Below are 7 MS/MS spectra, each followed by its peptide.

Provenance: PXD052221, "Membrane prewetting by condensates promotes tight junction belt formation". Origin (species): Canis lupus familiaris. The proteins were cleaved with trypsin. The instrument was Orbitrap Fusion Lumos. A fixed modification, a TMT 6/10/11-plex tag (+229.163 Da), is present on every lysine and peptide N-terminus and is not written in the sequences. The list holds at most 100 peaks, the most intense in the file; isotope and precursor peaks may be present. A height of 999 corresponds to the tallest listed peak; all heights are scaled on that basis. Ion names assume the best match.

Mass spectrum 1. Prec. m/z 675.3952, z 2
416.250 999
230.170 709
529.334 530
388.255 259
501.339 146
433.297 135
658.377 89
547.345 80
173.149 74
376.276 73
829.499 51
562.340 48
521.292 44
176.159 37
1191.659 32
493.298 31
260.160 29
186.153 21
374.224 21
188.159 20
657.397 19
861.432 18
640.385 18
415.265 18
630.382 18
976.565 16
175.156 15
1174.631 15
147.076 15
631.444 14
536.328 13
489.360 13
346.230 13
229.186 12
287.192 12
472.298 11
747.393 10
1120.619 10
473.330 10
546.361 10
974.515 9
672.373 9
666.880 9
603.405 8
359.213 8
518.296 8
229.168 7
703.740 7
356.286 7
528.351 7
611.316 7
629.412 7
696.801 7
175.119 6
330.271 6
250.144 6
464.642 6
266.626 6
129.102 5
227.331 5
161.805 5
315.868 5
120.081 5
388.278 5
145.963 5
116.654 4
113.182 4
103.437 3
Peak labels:
376.28 → y(1) +K
489.36 → y(2) +L
603.41 → y(3) +N
829.50 → y(5) +PE
976.57 → y(6) +F
287.19 → b(1) +G
374.22 → b(2) +S
521.29 → b(3) +F
747.39 → b(5) +PE
861.43 → b(6) +N
974.52 → b(7) +L
346.23 → a(2)
493.30 → a(3)
666.88 → precursor-NH3 2+
120.08 → Imm-F
230.17 → tag ion
Candidates, best first:
1. GSFPENLK | 90%
Cleavages seen: 6 of 7; Protein: Ia antigen-associated invariant chain (CD74, A0A8C0S1K8); Protein's organism: Canis lupus

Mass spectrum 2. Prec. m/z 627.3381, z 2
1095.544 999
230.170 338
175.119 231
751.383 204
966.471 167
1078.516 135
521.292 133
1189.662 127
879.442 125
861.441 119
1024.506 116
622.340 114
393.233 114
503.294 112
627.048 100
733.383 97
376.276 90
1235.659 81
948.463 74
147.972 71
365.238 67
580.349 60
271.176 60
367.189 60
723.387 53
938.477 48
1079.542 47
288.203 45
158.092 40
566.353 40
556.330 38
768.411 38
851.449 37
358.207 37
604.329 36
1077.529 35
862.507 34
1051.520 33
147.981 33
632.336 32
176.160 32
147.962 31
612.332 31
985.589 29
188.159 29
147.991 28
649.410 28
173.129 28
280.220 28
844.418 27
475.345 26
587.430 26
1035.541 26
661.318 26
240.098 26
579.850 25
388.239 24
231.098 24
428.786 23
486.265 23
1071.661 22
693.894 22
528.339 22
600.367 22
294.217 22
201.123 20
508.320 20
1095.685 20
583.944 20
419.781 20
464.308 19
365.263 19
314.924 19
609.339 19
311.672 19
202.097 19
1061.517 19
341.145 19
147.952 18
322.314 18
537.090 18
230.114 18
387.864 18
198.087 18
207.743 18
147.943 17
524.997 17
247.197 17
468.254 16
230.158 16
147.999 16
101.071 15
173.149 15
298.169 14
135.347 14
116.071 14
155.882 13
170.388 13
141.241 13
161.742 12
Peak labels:
175.12 → y(1) +R
288.20 → y(2) +L
503.29 → y(4) +QS
632.34 → y(5) +E
733.38 → y(6) +T
861.44 → y(7) +Q
393.23 → b(1) +Y
521.29 → b(2) +Q
622.34 → b(3) +T
751.38 → b(4) +E
879.44 → b(5) +Q
966.47 → b(6) +S
158.09 → y(1)-NH3
271.18 → y(2)-NH3
358.21 → y(3)-NH3
486.27 → y(4)-NH3
844.42 → y(7)-NH3
604.33 → b(3)-H2O
948.46 → b(6)-H2O
365.24 → a(1)
723.39 → a(4)
851.45 → a(5)
938.48 → a(6)
101.07 → Imm-Q
230.17 → tag ion
Candidates, best first:
1. YQTEQSLR | 99%
Cleavages seen: 7 of 7

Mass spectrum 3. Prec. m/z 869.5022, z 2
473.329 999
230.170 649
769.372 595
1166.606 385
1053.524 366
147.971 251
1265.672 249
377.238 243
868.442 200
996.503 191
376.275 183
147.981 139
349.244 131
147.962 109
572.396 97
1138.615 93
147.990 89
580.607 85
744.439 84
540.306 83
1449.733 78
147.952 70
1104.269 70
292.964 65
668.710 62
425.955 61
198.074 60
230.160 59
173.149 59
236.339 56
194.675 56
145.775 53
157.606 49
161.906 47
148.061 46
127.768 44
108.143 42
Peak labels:
376.28 → y(1) +K
473.33 → y(2) +P
572.40 → y(3) +V
377.24 → b(1) +F
540.31 → b(2) +Y
769.37 → b(4) +ND
996.50 → b(6) +VQ
1053.52 → b(7) +G
1166.61 → b(8) +L
1265.67 → b(9) +V
349.24 → a(1)
1138.62 → a(8)
230.17 → tag ion
Candidates, best first:
1. FYNDVQGLVPK | 99%
Cleavages seen: 8 of 10; Protein: Protein RRP5 homolog (PDCD11, A0A8P0SFM0); Protein's organism: Canis lupus

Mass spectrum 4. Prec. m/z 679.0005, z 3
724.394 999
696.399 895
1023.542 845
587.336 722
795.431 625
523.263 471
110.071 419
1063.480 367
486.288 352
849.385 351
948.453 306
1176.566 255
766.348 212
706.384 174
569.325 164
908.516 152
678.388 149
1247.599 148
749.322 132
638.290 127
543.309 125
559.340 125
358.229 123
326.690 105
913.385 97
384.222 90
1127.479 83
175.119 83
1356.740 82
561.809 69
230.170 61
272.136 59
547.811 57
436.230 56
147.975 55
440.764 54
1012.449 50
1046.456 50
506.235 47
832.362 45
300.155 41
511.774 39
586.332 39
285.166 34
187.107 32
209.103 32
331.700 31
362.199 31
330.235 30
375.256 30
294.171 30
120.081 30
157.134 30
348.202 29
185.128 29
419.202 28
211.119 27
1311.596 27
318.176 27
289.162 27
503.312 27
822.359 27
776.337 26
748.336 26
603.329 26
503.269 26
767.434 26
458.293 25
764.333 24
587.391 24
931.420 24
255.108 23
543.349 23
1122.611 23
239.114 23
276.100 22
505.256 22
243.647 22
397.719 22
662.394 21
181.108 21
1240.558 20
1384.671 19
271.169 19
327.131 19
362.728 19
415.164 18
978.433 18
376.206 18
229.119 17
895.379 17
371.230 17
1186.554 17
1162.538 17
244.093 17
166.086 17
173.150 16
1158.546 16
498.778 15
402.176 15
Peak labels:
175.12 → y(1) +R
289.16 → y(2) +N
436.23 → y(3) +F
523.26 → y(4) +S
638.29 → y(5) +D
766.35 → y(6) +Q
913.39 → y(7) +M[Oxidation]
1012.45 → y(8) +V
1127.48 → y(9) +D
1240.56 → y(10) +L
1311.60 → y(11) +A
358.23 → b(1) +Q
486.29 → b(2) +Q
587.34 → b(3) +T
724.39 → b(4) +H
795.43 → b(5) +A
908.52 → b(6) +L
1023.54 → b(7) +D
1122.61 → b(8) +V
561.81 → b(8) 2+
272.14 → y(2)-NH3
419.20 → y(3)-NH3
505.26 → y(4)-H2O
506.24 → y(4)-NH3
748.34 → y(6)-H2O
749.32 → y(6)-NH3
849.39 → y(7)-CH4SO
895.38 → y(7)-H2O
948.45 → y(8)-CH4SO
1063.48 → y(9)-CH4SO
1176.57 → y(10)-CH4SO
1247.60 → y(11)-CH4SO
569.33 → b(3)-H2O
706.38 → b(4)-H2O
503.27 → b(7)-H2O 2+
330.24 → a(1)
458.29 → a(2)
559.34 → a(3)
696.40 → a(4)
767.43 → a(5)
157.13 → AL-CO internal
181.11 → HA-CO internal
185.13 → AL internal
209.10 → HA internal
211.12 → TH-CO internal
229.12 → LD internal
239.11 → TH internal
244.09 → QD internal
276.10 → M[Oxidation]Q internal
300.16 → ALD internal
110.07 → Imm-H
120.08 → Imm-F
230.17 → tag ion
Candidates, best first:
1. QQTHALDVM[Oxidation]QDSFNR | 99%
Cleavages seen: 14 of 14; Protein: Clusterin (CLU, P25473); Protein's organism: Canis lupus

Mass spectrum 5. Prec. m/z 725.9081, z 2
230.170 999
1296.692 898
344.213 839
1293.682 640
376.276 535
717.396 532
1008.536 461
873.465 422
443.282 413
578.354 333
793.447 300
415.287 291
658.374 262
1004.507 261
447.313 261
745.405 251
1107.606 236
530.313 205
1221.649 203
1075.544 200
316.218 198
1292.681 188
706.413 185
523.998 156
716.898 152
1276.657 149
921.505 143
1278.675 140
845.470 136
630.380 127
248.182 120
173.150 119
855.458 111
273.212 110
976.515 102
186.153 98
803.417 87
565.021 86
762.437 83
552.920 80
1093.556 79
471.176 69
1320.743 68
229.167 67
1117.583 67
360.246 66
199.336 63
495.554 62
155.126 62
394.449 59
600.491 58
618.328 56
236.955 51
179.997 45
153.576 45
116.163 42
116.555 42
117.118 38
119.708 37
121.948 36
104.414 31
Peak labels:
376.28 → y(1) +K
447.31 → y(2) +A
578.35 → y(3) +M
706.41 → y(4) +Q
793.45 → y(5) +S
921.51 → y(6) +Q
1008.54 → y(7) +S
1107.61 → y(8) +V
344.21 → b(1) +N
443.28 → b(2) +V
530.31 → b(3) +S
658.37 → b(4) +Q
745.41 → b(5) +S
873.47 → b(6) +Q
1004.51 → b(7) +M
1075.54 → b(8) +A
855.46 → b(6)-H2O
316.22 → a(1)
415.29 → a(2)
630.38 → a(4)
845.47 → a(6)
976.52 → a(7)
716.90 → precursor-H2O 2+
717.40 → precursor-NH3 2+
230.17 → tag ion
Candidates, best first:
1. NVSQSQMAK | 99%
Cleavages seen: 8 of 8; Protein: Signal recognition particle subunit SRP54 (SRP54, P61010); Protein's organism: Canis lupus

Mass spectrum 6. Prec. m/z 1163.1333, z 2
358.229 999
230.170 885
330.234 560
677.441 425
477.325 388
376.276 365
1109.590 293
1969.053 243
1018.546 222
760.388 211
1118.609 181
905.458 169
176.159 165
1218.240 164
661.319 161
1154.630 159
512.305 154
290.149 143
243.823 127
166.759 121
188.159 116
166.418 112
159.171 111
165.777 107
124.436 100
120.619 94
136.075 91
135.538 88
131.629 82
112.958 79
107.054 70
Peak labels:
376.28 → y(1) +K
477.33 → y(2) +T
677.44 → y(4) +SI
1109.59 → y(8)
358.23 → b(1) +Q
512.31 → b(3) +PG
905.46 → b(6) +YET
1018.55 → b(7) +L
330.23 → a(1)
1154.63 → precursor-NH3 2+
661.32 → PGYETL internal
136.08 → Imm-Y
230.17 → tag ion
Candidates, best first:
1. QPGYETLVVTSEDSITK | 99%
Cleavages seen: 8 of 16; Protein: Enoyl-CoA delta isomerase 2 (ECI2, A0A8C0RGX9); Protein's organism: Canis lupus

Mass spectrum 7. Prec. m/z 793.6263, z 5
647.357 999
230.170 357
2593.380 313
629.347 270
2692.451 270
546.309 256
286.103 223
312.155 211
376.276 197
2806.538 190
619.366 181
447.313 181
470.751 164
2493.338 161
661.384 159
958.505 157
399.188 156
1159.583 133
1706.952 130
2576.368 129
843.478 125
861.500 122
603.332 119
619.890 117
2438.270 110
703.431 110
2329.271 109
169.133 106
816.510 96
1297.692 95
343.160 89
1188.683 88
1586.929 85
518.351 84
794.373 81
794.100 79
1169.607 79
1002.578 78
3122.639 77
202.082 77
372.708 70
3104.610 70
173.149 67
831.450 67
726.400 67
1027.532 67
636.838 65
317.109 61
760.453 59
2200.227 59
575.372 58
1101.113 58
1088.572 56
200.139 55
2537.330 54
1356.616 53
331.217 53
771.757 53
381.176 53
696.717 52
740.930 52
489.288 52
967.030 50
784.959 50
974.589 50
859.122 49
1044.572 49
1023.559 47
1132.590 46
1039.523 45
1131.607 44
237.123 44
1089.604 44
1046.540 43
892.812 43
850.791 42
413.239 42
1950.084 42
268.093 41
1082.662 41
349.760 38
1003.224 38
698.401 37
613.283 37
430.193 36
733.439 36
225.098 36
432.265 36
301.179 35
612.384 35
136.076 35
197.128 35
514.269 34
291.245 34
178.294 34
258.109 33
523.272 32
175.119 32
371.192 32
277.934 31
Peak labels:
376.28 → y(1) +K
447.31 → y(2) +A
518.35 → y(3) +A
733.44 → y(5) +SQ
740.93 → y(9) 2+
1706.95 → y(11) +PE
1950.08 → y(13) +SR
2200.23 → y(15) +LH
2329.27 → y(16) +E
831.45 → y(17) 3+ +Y
2593.38 → y(18) +T
2692.45 → y(19) +V
331.22 → b(1) +T
432.27 → b(2) +T
489.29 → b(3) +G
546.31 → b(4) +G
647.36 → b(5) +T
843.48 → b(7) +PV
958.51 → b(8) +D
1159.58 → b(10) +SN
967.03 → y(13)-NH3 2+
2576.37 → y(18)-NH3
3104.61 → y(23)-NH3
629.35 → b(5)-H2O
726.40 → b(6)-H2O
1027.53 → b(9)-H2O
1169.61 → b(20)-NH3 2+
619.37 → a(5)
169.13 → PV-CO internal
197.13 → PV internal
202.08 → SN internal
225.10 → HS internal
258.11 → EQ internal
312.16 → PVD internal
317.11 → DSN internal
399.19 → PVDS internal
430.19 → DSNL internal
136.08 → Imm-Y
230.17 → tag ion
Candidates, best first:
1. TTGGTPVDSNLVTYELHSRPEQDKFSQAAK | 99%
Cleavages seen: 20 of 29